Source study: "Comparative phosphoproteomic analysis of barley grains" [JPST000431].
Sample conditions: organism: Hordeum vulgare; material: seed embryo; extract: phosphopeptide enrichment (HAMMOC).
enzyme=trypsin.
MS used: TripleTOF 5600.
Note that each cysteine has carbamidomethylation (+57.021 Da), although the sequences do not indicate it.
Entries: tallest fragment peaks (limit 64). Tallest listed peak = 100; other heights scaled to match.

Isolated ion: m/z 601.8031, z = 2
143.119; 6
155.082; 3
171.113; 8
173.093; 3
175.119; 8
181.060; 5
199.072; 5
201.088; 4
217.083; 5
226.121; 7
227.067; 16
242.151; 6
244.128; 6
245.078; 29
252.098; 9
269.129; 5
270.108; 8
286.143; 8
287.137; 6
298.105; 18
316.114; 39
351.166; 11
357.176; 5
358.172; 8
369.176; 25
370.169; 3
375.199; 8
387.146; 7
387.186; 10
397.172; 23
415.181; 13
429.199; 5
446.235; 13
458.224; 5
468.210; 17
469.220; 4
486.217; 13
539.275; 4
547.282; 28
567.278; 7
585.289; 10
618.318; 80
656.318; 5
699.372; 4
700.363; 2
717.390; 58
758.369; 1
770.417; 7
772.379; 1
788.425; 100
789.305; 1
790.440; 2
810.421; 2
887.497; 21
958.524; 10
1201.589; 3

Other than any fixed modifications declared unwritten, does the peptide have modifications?
No modification to report.

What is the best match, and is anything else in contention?
EDAVAVATAAER, probability 99%

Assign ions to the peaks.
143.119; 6 int(AV-CO)
155.082; 3 int(AT-H2O)
171.113; 8 int(AV)
173.093; 3 int(AT)
175.119; 8 y1
181.060; 5 ?
199.072; 5 ?
201.088; 4 int(AE)
217.083; 5 a2
226.121; 7 int(ATA-H2O)
227.067; 16 b2-H2O
242.151; 6 int(AVA)
244.128; 6 int(ATA)
245.078; 29 b2
252.098; 9 ?
269.129; 5 ?
270.108; 8 ?
286.143; 8 ?
287.137; 6 y2-NH3
298.105; 18 b3-H2O
316.114; 39 b3
351.166; 11 ?
357.176; 5 int(DAVA)
358.172; 8 y3-NH3
369.176; 25 ?
370.169; 3 ?
375.199; 8 y3
387.146; 7 ?
387.186; 10 a4
397.172; 23 b4-H2O
415.181; 13 b4
429.199; 5 ?
446.235; 13 y4
458.224; 5 a5
468.210; 17 b5-H2O
469.220; 4 ?
486.217; 13 b5
539.275; 4 ?
547.282; 28 y5
567.278; 7 b6-H2O
585.289; 10 b6
618.318; 80 y6
656.318; 5 b7
699.372; 4 y7-H2O
700.363; 2 y7-NH3
717.390; 58 y7
758.369; 1 ?
770.417; 7 y8-H2O
772.379; 1 ?
788.425; 100 y8
789.305; 1 ?
790.440; 2 ?
810.421; 2 ?
887.497; 21 y9
958.524; 10 y10
1201.589; 3 ?

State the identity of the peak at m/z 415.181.
Ion b4 is the peak at m/z 415.181: the first 4 residues (EDAV), charge 1+.

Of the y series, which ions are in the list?
y1, y3, y4, y5, y6, y7, y8, y9 and y10.